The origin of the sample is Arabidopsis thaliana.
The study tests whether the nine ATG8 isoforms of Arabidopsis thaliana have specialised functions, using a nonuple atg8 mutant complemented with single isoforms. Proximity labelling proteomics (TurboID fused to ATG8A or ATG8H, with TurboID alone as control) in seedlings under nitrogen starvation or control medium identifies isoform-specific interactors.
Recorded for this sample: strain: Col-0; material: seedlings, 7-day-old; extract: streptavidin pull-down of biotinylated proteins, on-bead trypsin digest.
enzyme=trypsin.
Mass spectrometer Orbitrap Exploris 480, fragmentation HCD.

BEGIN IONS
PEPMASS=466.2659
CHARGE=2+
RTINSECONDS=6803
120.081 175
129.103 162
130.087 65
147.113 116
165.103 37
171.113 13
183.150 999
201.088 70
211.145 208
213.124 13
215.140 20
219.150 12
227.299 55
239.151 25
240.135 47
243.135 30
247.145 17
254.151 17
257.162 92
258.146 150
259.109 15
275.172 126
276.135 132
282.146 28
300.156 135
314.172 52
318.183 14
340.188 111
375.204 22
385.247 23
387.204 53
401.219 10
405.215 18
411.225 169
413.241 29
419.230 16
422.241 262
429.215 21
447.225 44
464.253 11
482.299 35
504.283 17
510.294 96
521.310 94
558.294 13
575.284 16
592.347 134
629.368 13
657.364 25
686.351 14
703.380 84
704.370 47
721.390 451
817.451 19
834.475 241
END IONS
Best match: EALPVFQK - 95%
Error: -0.2 ppm; Intensity explained: 36%; Backbone bonds with an ion: 6 of 7; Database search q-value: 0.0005; Species: Arabidopsis thaliana; Neutral mass: 930.517 Da
Annotated peaks:
| m/z | ion |
|---|---|
| 120.081 | immonium F |
| 129.103 | y1-H2O |
| 130.087 | y1-NH3 |
| 147.113 | y1 |
| 201.088 | b2 |
| 257.162 | y2-H2O |
| 258.146 | y2-NH3 |
| 275.172 | y2 |
| 314.172 | b3 |
| 375.204 | int. VFQ |
| 405.215 | y3-NH3 |
| 411.225 | b4 |
| 422.241 | y3 |
| 482.299 | a5 |
| 504.283 | y4-NH3 |
| 510.294 | b5 |
| 521.310 | y4 |
| 629.368 | a6 |
| 657.364 | b6 |